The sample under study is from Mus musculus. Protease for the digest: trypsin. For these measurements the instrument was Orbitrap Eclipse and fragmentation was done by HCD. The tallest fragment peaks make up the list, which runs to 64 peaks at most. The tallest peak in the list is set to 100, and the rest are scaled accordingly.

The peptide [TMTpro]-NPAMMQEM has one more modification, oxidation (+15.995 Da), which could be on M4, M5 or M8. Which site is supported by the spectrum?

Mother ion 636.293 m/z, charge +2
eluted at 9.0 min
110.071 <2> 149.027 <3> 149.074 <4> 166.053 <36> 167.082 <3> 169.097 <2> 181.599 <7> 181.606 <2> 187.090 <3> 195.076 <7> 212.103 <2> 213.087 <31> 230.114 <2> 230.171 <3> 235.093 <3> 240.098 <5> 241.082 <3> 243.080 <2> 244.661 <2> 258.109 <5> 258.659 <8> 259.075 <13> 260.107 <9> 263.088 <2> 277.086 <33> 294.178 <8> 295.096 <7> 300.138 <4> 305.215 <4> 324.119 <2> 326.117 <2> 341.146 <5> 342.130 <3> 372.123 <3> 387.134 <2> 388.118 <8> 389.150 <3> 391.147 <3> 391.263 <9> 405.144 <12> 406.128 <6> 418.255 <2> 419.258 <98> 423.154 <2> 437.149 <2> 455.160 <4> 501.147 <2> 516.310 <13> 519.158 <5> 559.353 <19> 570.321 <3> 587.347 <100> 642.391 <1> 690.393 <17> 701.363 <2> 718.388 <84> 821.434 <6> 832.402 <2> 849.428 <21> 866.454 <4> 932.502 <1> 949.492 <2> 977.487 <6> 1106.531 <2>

Agreement with y1 at 166.053, y2 at 295.096 and b5 at 849.428 is found for M8 but not for M5. For y1 at 166.053, b4 at 718.388 and b5 at 849.428, M8 gives a match and placement on M4 gives none. The modification is on M8: [TMTpro]-NPAMMQEM[Oxidation].

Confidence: 0.99
Peaks accounted for:
166.053,y1
169.097,int PA
230.114,int QE-CO
235.093,int MM-CO
240.098,int QE-H2O
258.109,int QE
260.107,int MQ
263.088,int MM
277.086,y2-H2O
295.096,y2
300.138,int PAM
305.215,tag ion
389.150,int MQE
391.147,int MMQ
391.263,a1
405.144,y3-H2O
406.128,y3-NH3
419.258,b1
423.154,y3
516.310,b2
559.353,a3
570.321,b3-NH3
587.347,b3
690.393,a4
701.363,b4-NH3
718.388,b4
821.434,a5
832.402,b5-NH3
849.428,b5
949.492,a6
977.487,b6
1106.531,b7